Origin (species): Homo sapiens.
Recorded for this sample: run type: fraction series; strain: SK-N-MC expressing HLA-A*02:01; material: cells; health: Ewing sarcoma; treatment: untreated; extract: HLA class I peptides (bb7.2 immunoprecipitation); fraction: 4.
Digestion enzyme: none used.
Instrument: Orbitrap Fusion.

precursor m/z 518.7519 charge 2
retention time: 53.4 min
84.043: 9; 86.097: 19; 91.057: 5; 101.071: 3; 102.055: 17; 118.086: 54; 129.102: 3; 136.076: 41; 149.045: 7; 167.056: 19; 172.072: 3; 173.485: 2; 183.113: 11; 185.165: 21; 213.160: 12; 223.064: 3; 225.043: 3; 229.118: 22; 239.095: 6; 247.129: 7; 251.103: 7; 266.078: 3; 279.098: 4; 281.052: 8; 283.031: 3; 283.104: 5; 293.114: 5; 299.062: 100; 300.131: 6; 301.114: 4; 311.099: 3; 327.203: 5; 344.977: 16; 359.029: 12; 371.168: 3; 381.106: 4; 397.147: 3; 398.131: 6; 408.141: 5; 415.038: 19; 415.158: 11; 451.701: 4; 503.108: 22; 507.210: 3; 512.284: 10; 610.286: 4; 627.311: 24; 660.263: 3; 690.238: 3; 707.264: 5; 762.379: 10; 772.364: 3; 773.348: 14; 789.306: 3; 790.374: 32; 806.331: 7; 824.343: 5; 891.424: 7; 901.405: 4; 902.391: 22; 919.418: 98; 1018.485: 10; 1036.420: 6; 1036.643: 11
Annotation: y1 +V = 118.086, y2 +E = 247.129, y7 = 824.343, b2 +VI = 213.160, b3 +N = 327.203, b5 +GQ = 512.284, b6 +D = 627.311, b7 +Y = 790.374, b8 +E = 919.418, y2-H2O = 229.118, y4-H2O = 507.210, y7-H2O = 806.331, b6-NH3 = 610.286, b7-H2O = 772.364, b7-NH3 = 773.348, b8-H2O = 901.405, b8-NH3 = 902.391, a2 = 185.165, a7 = 762.379, a8 = 891.424, int(NG) = 172.072, int(DY-CO) = 251.103, int(DY) = 279.098, int(YE) = 293.114, int(NGQ) = 300.131, int(GQD) = 301.114, int(DYE) = 408.141, int(NGQD) = 415.158, imm L/I = 86.097, imm Q = 101.071, imm E = 102.055, imm Y = 136.076
Matches:
1) VINGQDYEV	99%
Formula: C45H69N11O17
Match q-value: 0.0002
Source protein: Cyclic AMP-dependent transcription factor ATF-6 alpha (ATF6, P18850)
Organism: Homo sapiens
Neutral mass: 1035.489 Da